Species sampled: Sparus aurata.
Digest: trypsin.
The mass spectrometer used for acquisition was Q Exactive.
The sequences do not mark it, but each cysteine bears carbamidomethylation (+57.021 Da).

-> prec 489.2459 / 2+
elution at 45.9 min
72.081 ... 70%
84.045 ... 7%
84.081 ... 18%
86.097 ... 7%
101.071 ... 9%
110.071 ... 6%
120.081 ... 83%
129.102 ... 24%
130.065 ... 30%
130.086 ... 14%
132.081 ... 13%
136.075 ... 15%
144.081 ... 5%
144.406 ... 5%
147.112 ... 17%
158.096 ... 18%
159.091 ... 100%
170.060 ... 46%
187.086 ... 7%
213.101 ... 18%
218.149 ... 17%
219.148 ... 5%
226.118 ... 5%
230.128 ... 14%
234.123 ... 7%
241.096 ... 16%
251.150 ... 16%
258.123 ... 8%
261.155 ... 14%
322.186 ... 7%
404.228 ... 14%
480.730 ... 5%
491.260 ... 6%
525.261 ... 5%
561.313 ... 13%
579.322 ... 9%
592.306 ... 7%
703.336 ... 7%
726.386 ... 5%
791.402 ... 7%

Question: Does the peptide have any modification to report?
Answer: No, nothing to report.

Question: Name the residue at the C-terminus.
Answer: It is lysine (K).

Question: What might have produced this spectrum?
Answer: WAQTSWAK
Match confidence: high, 99%

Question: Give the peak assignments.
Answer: {"159.091": "W immonium", "129.102": "y1-H2O", "84.081": "K-NH3 immonium", "218.149": "y2", "147.112": "y1", "230.128": "a2", "130.086": "y1-NH3", "404.228": "y3", "101.071": "Q immonium", "258.123": "b2", "84.045": "Q-NH3 immonium", "703.336": "y6-NH3", "791.402": "y7", "592.306": "y5", "491.260": "y4", "480.730": "parent-NH3^2"}